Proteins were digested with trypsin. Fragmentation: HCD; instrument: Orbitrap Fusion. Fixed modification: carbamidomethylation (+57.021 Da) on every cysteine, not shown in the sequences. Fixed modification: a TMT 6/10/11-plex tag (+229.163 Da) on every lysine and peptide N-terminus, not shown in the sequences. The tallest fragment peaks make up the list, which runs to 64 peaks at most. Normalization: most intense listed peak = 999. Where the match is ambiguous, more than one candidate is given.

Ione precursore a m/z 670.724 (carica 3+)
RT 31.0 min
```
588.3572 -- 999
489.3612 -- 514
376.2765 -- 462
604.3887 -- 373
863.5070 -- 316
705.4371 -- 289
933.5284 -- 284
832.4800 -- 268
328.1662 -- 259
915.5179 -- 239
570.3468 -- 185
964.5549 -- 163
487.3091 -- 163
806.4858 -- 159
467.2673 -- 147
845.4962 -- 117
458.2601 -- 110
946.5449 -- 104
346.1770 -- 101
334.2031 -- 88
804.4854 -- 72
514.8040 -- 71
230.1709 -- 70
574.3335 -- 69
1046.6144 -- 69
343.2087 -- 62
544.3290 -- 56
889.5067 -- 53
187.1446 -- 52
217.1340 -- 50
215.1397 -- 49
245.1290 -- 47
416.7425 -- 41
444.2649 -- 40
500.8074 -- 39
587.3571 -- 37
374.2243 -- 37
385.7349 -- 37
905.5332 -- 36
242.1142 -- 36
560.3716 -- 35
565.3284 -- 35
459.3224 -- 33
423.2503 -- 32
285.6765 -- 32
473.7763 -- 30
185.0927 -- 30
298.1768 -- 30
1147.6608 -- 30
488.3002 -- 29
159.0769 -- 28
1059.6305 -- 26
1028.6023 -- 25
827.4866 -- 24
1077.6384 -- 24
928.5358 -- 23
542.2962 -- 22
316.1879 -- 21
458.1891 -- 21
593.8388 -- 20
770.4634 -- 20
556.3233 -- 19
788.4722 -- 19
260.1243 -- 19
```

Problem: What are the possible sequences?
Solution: GSITPFTLTGTTDIK (confidence 99%)

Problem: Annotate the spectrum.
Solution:
- 588.3572: b4
- 489.3612: y2
- 376.2765: y1
- 604.3887: y3
- 863.5070: y6
- 705.4371: y4
- 933.5284: b7
- 832.4800: b6
- 328.1662: int TPF-18
- 915.5179: b7-18
- 570.3468: b4-18
- 964.5549: y7
- 487.3091: b3
- 806.4858: y5
- 845.4962: y6-18
- 946.5449: y7-18
- 346.1770: int TPF
- 804.4854: a6
- 230.1709: intact tag
- 1046.6144: b8
- 187.1446: int IT-28
- 217.1340: int PF-28
- 215.1397: int IT
- 245.1290: int PF
- 587.3571: y3-17
- 374.2243: b2
- 905.5332: a7
- 242.1142: int TGT-18
- 423.2503: y6-18^2
- 473.7763: y7-18^2
- 298.1768: int TLT-18
- 1147.6608: b9
- 159.0769: int TG
- 1059.6305: y8-18
- 1028.6023: b8-18
- 1077.6384: y8
- 316.1879: int TLT
- 788.4722: y5-18
- 260.1243: int TGT

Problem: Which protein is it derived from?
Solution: Pherophorin-C3 protein (CHLRE_06g278162v5, Q3HTK4), residues 355 to 369.

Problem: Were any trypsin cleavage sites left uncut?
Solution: Missed sites: 0.

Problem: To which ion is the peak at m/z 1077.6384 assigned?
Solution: The peak at m/z 1077.6384 comes from y8, that is, the last 8 residues (LTGTTDIK), charge 1+.

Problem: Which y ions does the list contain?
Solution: y1, y2, y3, y4, y5, y6, y7 and y8.